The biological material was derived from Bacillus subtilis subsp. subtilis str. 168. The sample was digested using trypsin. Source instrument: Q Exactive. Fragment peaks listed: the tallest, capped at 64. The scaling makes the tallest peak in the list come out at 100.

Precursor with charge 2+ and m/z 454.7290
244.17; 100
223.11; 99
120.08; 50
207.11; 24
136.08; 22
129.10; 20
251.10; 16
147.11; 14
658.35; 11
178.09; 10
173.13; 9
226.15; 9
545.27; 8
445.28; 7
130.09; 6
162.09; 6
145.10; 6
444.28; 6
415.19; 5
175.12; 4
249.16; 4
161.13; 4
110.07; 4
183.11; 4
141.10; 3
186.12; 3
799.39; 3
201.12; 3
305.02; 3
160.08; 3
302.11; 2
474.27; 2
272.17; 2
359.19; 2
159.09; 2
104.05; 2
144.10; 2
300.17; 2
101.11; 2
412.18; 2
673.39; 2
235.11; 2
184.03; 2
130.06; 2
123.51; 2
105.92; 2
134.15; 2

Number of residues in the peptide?
Residues: 7.

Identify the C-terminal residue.
The residue is lysine (K).

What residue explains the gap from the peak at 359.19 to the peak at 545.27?
It works out to 186.08, which fits tryptophan (W) (residue mass 186.08).

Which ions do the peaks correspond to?
y1 147.11
y2 244.17
y3 359.19
y4 545.27
y5 658.35
b2 251.10
y1-H2O 129.10
y1-NH3 130.09
y2-H2O 226.15
a2 223.11
int LW-CO 272.17
int LW 300.17
int WD 302.11
int LWD 415.19
immonium K 101.11
immonium Y 136.08
immonium W 159.09

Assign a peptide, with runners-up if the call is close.
SYLWDPK
Chance of being right: 0.99

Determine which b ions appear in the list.
b2.

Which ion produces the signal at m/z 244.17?
The signal at m/z 244.17 corresponds to y2, namely the last 2 residues (PK), charge 1+.